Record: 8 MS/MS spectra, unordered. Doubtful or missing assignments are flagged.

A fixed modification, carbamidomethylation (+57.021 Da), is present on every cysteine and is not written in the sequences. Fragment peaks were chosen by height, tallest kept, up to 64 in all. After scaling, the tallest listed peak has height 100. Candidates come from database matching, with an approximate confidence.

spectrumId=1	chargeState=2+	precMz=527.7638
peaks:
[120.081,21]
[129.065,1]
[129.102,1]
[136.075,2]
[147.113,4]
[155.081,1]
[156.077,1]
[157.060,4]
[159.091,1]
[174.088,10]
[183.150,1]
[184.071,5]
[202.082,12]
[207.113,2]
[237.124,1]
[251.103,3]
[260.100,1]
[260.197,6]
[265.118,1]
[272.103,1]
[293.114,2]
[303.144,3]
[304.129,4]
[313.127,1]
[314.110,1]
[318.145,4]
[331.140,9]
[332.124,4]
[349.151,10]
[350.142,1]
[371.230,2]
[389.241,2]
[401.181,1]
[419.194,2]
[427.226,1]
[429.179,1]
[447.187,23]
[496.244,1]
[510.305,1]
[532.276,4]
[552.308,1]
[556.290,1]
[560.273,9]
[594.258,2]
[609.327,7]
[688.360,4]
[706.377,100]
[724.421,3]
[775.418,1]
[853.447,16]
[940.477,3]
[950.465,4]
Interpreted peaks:
* 147.11 = y1
* 260.20 = y2
* 389.24 = y3
* 552.31 = y4
* 609.33 = y5
* 706.38 = y6
* 853.45 = y7
* 427.23 = y7 2+
* 940.48 = y8
* 202.08 = b2
* 349.15 = b3
* 129.10 = y1-H2O
* 371.23 = y3-H2O
* 184.07 = b2-H2O
* 331.14 = b3-H2O
* 332.12 = b3-NH3
* 429.18 = b4-NH3
* 174.09 = a2
* 155.08 = int PG
* 265.12 = int YE-CO
* 293.11 = int YE
* 318.15 = int PGY
* 447.19 = int PGYE
* 560.27 = int PGYEI
* 120.08 = imm F
* 136.08 = imm Y
Candidates, best first: {"NSFPGYEIK": 0.99}

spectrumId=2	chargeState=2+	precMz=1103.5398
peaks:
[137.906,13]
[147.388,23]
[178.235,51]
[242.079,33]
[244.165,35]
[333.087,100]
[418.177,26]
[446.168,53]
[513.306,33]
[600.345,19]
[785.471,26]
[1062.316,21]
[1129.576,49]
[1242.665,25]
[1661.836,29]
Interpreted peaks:
* 244.17 = y2
* 513.31 = y5
* 600.35 = y6
* 1129.58 = y11
* 1242.67 = y12
* 1661.84 = y15
* 333.09 = b3
* 446.17 = b4
* 418.18 = a4
Candidates, best first: {"DCGLVYQQLTEDLASPATPK": 0.90}

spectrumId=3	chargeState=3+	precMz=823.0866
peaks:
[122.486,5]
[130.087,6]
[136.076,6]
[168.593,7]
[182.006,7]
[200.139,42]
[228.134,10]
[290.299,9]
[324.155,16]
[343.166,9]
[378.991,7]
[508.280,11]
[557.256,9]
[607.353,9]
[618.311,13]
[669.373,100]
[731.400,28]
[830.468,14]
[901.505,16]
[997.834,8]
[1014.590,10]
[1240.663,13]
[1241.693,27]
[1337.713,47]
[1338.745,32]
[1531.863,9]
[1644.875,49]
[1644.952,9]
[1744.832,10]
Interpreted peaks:
* 618.31 = y5
* 731.40 = y6
* 830.47 = y7
* 901.51 = y8
* 1014.59 = y9
* 1240.66 = y11
* 1337.71 = y12
* 669.37 = y12 2+
* 228.13 = b2
* 343.17 = b3
* 557.26 = b5
* 130.09 = y1-NH3
* 200.14 = a2
* 324.16 = int PPE
* 508.28 = int PPELA
Candidates, best first: {"NIDDVEETLTPPELAVLQDVEK": 0.90}

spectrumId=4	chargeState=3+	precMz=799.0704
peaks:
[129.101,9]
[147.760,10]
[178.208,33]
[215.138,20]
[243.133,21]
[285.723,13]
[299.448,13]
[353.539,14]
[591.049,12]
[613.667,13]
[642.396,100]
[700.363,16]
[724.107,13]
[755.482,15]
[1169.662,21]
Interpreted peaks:
* 642.40 = y6
* 755.48 = y7
* 1169.66 = y11
* 243.13 = b2
* 215.14 = a2
Candidates, best first: {"IENCEFFTGKAEDVLPSVLAR": 0.60, "anything else": 0.40}

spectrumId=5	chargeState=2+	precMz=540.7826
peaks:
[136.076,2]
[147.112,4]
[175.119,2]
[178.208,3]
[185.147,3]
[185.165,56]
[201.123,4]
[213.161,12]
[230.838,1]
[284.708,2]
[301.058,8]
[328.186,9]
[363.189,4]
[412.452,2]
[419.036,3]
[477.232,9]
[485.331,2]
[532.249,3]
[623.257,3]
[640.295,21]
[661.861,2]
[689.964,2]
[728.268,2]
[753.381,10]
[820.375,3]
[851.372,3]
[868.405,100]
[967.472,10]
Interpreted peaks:
* 147.11 = y1
* 363.19 = y3
* 477.23 = y4
* 640.30 = y5
* 753.38 = y6
* 868.41 = y7
* 967.47 = y8
* 213.16 = b2
* 328.19 = b3
* 851.37 = y7-NH3
* 185.17 = a2
* 136.08 = imm Y
Candidates, best first: {"LVDIYNSEK": 0.99}

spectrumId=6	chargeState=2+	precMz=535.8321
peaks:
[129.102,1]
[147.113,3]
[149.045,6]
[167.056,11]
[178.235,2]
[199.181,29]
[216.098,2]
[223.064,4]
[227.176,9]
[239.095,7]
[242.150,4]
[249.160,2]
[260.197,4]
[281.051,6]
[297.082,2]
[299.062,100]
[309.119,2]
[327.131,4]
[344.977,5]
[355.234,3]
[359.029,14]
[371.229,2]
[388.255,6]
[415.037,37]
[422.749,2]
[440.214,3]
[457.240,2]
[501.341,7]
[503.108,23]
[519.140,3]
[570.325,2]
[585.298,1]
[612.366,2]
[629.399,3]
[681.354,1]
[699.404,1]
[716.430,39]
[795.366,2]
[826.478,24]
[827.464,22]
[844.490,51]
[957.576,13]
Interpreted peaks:
* 147.11 = y1
* 260.20 = y2
* 388.26 = y3
* 501.34 = y4
* 629.40 = y5
* 716.43 = y6
* 844.49 = y7
* 422.75 = y7 2+
* 957.58 = y8
* 227.18 = b2
* 355.23 = b3
* 570.33 = b5
* 129.10 = y1-H2O
* 371.23 = y3-NH3
* 699.40 = y6-NH3
* 826.48 = y7-H2O
* 827.46 = y7-NH3
* 199.18 = a2
* 216.10 = int QS
* 242.15 = int LQ
* 457.24 = int LQSQ
Candidates, best first: {"LLQSQLQLK": 0.99}

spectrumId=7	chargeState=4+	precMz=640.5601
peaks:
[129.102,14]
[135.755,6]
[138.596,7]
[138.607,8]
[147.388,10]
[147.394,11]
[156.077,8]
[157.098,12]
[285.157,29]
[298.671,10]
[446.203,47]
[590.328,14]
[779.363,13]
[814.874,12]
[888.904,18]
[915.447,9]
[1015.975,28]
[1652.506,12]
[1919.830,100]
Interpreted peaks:
* 590.33 = y5
* 814.87 = y15 2+
* 1015.98 = y19 2+
* 157.10 = b2
* 285.16 = b3
* 129.10 = a2
Candidates, best first: {"GVQMIAALM[Oxidation]DDADHGDSLLDATRK": 0.55, "anything else": 0.45}

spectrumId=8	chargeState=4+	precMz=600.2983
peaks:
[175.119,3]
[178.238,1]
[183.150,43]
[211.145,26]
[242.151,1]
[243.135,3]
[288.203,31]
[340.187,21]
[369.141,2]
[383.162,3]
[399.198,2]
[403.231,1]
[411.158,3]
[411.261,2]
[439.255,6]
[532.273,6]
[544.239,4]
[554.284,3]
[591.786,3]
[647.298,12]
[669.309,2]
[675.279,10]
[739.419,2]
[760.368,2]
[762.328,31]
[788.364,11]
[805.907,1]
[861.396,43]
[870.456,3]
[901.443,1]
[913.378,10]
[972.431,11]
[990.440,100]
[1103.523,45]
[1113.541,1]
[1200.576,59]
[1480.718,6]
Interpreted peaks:
* 399.20 = y3
* 739.42 = y6
* 870.46 = y7
* 805.91 = y13 2+
* 544.24 = b4
* 675.28 = b5
* 788.36 = b6
* 901.44 = b7
* 1480.72 = y12-NH3
* 760.37 = a6
Candidates, best first: {"EREEMILQEQELMNLLHDK": 0.90}

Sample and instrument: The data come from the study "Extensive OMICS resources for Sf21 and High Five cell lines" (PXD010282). The study covers Spodoptera frugiperda and Trichoplusia ni. enzyme=trypsin. The software merged each recognised isotope cluster into one peak at charge 1.